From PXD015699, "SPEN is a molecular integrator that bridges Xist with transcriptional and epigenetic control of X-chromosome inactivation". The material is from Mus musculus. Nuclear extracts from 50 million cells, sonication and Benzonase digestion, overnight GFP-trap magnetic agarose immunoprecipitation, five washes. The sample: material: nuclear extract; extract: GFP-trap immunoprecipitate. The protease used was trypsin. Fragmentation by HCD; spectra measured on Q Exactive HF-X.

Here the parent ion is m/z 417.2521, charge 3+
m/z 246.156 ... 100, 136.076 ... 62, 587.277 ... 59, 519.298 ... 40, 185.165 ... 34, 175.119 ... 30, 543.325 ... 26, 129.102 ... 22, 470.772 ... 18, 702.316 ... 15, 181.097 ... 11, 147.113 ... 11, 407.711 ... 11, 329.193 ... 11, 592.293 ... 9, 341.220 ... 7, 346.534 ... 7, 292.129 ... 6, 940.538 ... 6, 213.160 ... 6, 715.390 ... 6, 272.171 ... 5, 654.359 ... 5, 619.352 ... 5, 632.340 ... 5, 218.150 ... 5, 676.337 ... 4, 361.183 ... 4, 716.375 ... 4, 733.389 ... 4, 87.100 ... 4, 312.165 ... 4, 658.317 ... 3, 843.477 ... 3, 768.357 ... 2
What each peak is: 175.12 = y1 +R, 272.17 = y2 +P, 715.39 = y5 +EWK, 843.48 = y6 +K, 940.54 = y7 +P, 470.77 = y7²⁺, 519.30 = y8²⁺ +P, 346.53 = y8³⁺, 213.16 = b2 +VI, 185.17 = a2
Interpretation: VIPPKEWKPR 0.99
Formula: C60H96N16O13 | Theoretical neutral mass: 1248.7343 Da | Mass error: +0.2 ppm | Cleavages seen: 6 of 9 | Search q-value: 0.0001 | Residues whose order the peaks leave open: V1-I2, E6-K8